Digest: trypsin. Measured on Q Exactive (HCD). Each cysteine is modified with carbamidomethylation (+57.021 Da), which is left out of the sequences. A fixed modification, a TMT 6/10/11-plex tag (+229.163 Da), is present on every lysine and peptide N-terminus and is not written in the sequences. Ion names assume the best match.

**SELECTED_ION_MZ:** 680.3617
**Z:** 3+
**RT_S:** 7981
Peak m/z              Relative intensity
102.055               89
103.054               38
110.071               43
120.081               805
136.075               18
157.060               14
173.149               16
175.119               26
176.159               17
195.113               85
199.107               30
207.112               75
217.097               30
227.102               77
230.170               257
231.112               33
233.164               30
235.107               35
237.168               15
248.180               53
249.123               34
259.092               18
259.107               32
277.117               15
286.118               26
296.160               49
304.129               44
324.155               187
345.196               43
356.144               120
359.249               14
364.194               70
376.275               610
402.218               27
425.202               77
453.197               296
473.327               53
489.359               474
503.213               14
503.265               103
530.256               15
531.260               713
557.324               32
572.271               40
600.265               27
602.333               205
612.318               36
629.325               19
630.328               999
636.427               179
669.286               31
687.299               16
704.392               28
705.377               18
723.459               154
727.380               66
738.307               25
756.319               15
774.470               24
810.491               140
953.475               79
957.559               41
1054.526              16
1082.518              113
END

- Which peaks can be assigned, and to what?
  630.328	b4
120.081	imm F
531.260	b3
376.275	y1
489.359	y2
453.197	int(PPEE)
230.170	cleaved tag
602.333	a4
324.155	int(PPE)
636.427	y3
723.459	y4
810.491	y5
356.144	int(PEE)
1082.518	b8
503.265	a3
102.055	imm E
195.113	int(PP)
953.475	b7
227.102	int(PE)
207.112	int(FS-CO)
727.380	b5
345.196	b1
957.559	y6
612.318	b4-H2O
235.107	int(FS)
249.123	int(EF-CO)
259.107	int(EF-H2O)
217.097	int(FS-H2O)
199.107	int(PE-CO)
402.218	b2
600.265	int(PPEEF)
705.377	y10++
259.092	int(EE)
687.299	int(PPEEFS)
1054.526	a8
277.117	int(EF)
359.249	y1-NH3
503.213	int(PEEF)

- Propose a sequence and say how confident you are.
  DGEVPPEEFSSFIK
Probability: 99%
Runners-up: none close